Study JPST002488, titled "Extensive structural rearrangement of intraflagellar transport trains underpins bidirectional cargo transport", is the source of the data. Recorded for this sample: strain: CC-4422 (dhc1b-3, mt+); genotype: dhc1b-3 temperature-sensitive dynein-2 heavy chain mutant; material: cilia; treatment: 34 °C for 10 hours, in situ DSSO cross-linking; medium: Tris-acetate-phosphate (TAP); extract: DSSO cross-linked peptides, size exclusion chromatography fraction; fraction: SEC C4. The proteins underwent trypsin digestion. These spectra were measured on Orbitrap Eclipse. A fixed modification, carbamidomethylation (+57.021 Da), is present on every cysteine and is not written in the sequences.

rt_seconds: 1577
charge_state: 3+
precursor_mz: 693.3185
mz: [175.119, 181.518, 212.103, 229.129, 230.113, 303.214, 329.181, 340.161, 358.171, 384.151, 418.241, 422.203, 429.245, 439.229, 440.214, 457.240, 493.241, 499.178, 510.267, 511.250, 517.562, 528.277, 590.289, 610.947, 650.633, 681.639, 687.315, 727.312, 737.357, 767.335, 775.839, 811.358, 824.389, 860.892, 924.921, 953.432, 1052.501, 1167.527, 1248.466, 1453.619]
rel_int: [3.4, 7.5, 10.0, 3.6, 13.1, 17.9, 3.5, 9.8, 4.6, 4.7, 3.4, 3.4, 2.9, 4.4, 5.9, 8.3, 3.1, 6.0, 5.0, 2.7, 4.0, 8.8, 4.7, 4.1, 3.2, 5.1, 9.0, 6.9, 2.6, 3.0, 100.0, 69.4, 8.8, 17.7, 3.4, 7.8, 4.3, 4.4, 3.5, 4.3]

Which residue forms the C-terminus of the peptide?
Arginine, written R.

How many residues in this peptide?
It has 21 residues.

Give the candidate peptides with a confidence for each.
GATQVAPGGGDDVESFGDDKR
Estimated confidence: high
Alternatives: none

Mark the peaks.
175.119 (y1), 212.103 (b3-H2O), 230.113 (b3), 303.214 (y2), 329.181 (internal TQV), 340.161 (b4-H2O), 358.171 (b4), 384.151 (internal PGGGD), 418.241 (y3), 429.245 (a5), 439.229 (b5-H2O), 440.214 (b5-NH3), 457.240 (b5), 499.178 (internal PGGGDD), 510.267 (b6-H2O), 511.250 (b6-NH3), 528.277 (b6), 590.289 (y5), 650.633 (y19+++), 687.315 (parent-H2O+++), 727.312 (y14++), 737.357 (y6), 775.839 (y15++), 811.358 (y16++), 824.389 (y7), 860.892 (y17++), 924.921 (y18++), 953.432 (y8), 1052.501 (y9), 1167.527 (y10), 1453.619 (y14)